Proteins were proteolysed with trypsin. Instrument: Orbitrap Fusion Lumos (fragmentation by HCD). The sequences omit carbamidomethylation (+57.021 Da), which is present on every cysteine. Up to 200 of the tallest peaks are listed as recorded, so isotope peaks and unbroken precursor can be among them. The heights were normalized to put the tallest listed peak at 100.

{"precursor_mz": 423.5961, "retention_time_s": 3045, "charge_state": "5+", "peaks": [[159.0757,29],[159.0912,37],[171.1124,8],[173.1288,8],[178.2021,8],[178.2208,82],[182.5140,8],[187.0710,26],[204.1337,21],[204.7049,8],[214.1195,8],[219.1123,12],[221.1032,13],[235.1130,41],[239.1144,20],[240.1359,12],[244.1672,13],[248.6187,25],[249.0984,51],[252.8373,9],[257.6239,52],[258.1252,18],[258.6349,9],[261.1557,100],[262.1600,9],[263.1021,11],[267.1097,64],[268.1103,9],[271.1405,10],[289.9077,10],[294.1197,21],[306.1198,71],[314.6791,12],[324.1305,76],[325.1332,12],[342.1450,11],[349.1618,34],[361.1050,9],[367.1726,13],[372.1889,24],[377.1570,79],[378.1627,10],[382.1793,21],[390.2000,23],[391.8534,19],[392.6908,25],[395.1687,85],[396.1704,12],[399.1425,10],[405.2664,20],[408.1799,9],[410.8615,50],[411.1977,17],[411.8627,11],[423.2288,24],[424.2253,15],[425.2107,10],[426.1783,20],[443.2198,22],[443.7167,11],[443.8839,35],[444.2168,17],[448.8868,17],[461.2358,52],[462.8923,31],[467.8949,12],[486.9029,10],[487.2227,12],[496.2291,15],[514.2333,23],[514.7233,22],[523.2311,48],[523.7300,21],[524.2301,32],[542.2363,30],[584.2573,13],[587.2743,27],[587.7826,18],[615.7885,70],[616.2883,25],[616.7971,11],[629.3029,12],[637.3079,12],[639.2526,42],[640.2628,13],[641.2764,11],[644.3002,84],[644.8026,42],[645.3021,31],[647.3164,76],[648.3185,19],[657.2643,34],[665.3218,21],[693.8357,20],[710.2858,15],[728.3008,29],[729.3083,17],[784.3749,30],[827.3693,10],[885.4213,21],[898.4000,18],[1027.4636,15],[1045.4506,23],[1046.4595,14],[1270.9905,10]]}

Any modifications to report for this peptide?
Yes, report a diglycine remnant of ubiquitin on K9.

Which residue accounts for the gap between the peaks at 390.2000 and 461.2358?
The observed gap, 71.0358, agrees with the residue mass of alanine (A), 71.0371.

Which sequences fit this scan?
EHGAFDAVK(+114.04)CTHWAEGGK (confident, 99%)

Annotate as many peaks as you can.
204.1337 y(2)
261.1557 y(3)
390.2000 y(4)
461.2358 y(5)
647.3164 y(6)
784.3749 y(7)
392.6908 y(7)^2
885.4213 y(8)
443.2198 y(8)^2
1045.4506 y(9)
523.2311 y(9)^2
644.3002 y(10)^2
693.8357 y(11)^2
462.8923 y(11)^3
267.1097 b(2)
324.1305 b(3)
395.1687 b(4)
542.2363 b(5)
657.2643 b(6)
728.3008 b(7)
827.3693 b(8)
372.1889 y(4)-H2O
629.3029 y(6)-H2O
249.0984 b(2)-H2O
306.1198 b(3)-H2O
377.1570 b(4)-H2O
639.2526 b(6)-H2O
710.2858 b(7)-H2O
239.1144 a(2)
367.1726 a(4)
159.0757 int. DA-CO
171.1124 int. AV
187.0710 int. DA
219.1123 int. AF
258.1252 int. WA
263.1021 int. FD
399.1425 int. CTH
496.2291 int. THWA
524.2301 int. HWAE
159.0912 imm W
262.1600 y(3) 13C
268.1103 b(2) 13C
325.1332 b(3) 13C
378.1627 b(4)-H2O 13C
396.1704 b(4) 13C
523.7300 y(9)^2 13C
644.8026 y(10)^2 13C
645.3021 y(10)^2 13C2
648.3185 y(6) 13C
729.3083 b(7) 13C
1046.4595 y(9) 13C

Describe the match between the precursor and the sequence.
The mass error is +0.3 ppm, as the calculated m/z is 423.5960.

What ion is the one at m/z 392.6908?
m/z 392.6908, ion y(7)^2, the last 7 residues (HWAEGGK), charge 2+.